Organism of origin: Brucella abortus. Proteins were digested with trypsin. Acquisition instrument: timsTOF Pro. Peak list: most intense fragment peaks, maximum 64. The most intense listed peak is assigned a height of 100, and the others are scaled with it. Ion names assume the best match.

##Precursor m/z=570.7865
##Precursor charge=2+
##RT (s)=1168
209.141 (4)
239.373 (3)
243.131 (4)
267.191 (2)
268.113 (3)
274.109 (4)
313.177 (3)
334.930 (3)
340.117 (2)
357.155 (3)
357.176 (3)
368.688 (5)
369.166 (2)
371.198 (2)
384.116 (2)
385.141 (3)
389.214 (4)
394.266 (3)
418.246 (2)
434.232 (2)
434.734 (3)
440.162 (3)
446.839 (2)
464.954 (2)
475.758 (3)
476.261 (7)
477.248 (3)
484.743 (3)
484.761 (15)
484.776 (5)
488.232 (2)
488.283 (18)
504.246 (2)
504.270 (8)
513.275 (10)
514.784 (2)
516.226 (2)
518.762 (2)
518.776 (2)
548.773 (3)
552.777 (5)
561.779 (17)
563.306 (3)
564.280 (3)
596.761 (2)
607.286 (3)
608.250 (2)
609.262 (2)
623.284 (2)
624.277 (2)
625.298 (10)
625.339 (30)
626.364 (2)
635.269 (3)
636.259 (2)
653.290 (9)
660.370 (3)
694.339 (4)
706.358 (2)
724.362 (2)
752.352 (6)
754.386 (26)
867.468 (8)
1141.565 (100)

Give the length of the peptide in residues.
Its length is 10 residues.

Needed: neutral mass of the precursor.
1139.558 Da, from (m/z − 1.00728) × 2.

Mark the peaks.
389.21  y3 +VDR
488.28  y4 +V
625.34  y5 +H
313.18  y5++
754.39  y6 +E
867.47  y7 +L
434.23  y7++
484.76  y8++ +T
513.28  y9++ +G
274.11  b3 +DGT
516.23  b5 +LE
653.29  b6 +H
752.35  b7 +V
371.20  y3-H2O
368.69  y6-H2O++
475.76  y8-H2O++
504.27  y9-H2O++
635.27  b6-H2O
488.23  a5
625.30  a6
724.36  a7
561.78  precursor-H2O++

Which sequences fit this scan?
1. DGTLEHVVDR [99%]

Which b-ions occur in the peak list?
b3, b5, b6 and b7.

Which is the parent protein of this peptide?
D-isomer specific 2-hydroxyacid dehydrogenase family protein (BruAb1_0005, Q57G06), residues 305 to 314.

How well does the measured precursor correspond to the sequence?
The theoretical m/z is 570.7858, which gives an error of +1.2 ppm.

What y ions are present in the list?
y3, y4, y5, y6, y7, y8 and y9.